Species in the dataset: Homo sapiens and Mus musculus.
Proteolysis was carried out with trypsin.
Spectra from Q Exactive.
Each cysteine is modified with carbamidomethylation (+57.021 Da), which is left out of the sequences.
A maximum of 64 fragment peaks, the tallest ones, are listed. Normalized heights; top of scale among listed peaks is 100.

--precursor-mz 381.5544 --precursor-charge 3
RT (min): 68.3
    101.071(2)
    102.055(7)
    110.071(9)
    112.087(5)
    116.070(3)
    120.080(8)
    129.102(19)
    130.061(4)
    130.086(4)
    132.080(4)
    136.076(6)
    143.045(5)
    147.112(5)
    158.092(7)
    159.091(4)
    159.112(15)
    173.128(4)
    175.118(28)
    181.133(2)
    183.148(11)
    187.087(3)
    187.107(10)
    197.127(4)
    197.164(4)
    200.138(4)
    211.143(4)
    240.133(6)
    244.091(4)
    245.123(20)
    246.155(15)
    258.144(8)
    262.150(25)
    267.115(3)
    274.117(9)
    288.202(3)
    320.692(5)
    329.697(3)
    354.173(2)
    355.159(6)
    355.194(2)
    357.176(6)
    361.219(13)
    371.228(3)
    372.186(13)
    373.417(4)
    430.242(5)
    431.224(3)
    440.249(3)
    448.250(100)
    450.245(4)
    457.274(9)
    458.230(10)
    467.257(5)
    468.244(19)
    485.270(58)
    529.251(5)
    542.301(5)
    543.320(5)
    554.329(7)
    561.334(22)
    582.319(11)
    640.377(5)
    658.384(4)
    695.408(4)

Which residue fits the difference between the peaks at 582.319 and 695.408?
gap=113.089; residue=leucine or isoleucine (L/I); residue mass=113.084

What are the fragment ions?
175.118 is y1+, 262.150 is y2+, 361.219 is y3+, 448.250 is y4+, 561.334 is y5+, 658.384 is y6+, 329.697 is y6++, 258.144 is b2+, 372.186 is b3+, 485.270 is b4+, 582.319 is b5+, 695.408 is b6+, 158.092 is y1-NH3+, 245.123 is y2-NH3+, 430.242 is y4-H2O+, 431.224 is y4-NH3+, 543.320 is y5-H2O+, 640.377 is y6-H2O+, 320.692 is y6-H2O++, 240.133 is b2-H2O+, 354.173 is b3-H2O+, 355.159 is b3-NH3+, 467.257 is b4-H2O+, 468.244 is b4-NH3+, 457.274 is a4+, 554.329 is a5+, 159.112 is int(SV-CO), 183.148 is int(LP-CO), 187.107 is int(SV), 211.143 is int(LP), 244.091 is int(EN), 357.176 is int(ENL), 102.055 is imm. E, 112.087 is imm. R-NH3

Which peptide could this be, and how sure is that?
1) KENLPLSVSR (99%)

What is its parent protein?
Mitochondrial calcium uniporter regulator 1 (Mcur1, Q9CXD6, Mus musculus), residues 134 to 143.

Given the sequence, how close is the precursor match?
The theoretical m/z is 381.5558, which gives an error of -3.6 ppm.